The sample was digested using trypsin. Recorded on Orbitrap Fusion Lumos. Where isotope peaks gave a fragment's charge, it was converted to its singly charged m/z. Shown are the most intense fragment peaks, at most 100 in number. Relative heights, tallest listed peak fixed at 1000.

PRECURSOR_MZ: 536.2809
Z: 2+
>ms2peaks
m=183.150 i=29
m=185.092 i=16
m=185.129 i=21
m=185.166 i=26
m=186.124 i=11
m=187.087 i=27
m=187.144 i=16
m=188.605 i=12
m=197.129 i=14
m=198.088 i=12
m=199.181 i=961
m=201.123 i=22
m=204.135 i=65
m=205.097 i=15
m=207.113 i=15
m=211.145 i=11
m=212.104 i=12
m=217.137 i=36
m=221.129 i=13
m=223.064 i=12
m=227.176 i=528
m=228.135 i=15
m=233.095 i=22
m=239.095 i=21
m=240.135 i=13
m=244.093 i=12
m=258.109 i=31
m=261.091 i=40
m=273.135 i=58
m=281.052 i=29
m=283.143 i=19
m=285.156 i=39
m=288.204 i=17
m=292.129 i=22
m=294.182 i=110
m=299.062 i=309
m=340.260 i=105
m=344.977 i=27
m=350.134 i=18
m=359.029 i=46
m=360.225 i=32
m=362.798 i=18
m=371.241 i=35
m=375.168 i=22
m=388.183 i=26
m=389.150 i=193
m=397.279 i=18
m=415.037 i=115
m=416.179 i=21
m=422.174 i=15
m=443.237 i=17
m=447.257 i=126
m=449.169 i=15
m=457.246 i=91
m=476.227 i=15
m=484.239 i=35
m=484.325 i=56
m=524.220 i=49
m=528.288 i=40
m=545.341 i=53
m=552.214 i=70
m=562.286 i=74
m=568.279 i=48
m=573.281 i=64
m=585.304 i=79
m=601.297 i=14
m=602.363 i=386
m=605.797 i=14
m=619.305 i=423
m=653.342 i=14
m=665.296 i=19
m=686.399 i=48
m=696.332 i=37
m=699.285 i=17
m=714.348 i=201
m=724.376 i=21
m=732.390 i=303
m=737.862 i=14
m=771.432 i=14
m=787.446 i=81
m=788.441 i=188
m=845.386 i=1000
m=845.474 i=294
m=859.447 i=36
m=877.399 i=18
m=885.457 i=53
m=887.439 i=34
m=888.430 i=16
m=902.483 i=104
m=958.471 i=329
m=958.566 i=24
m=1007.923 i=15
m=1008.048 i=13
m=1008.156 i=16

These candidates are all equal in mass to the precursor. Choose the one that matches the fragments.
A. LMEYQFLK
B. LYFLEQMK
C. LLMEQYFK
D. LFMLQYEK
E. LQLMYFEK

Option C. The matched b and y ions number 2 for A, 1 for B, 7 for C, 1 for D and 1 for E.

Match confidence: almost certain, 99%
Matched peaks:
199.181: a2
227.176: b2
233.095: internal-ME-28
258.109: internal-EQ
261.091: internal-ME
292.129: internal-QY
294.182: y2
389.150: internal-MEQ
457.246: y3
552.214: internal-MEQY
568.279: y4-17
585.304: y4
696.332: y5-18
714.348: y5
845.386: y6
958.471: y7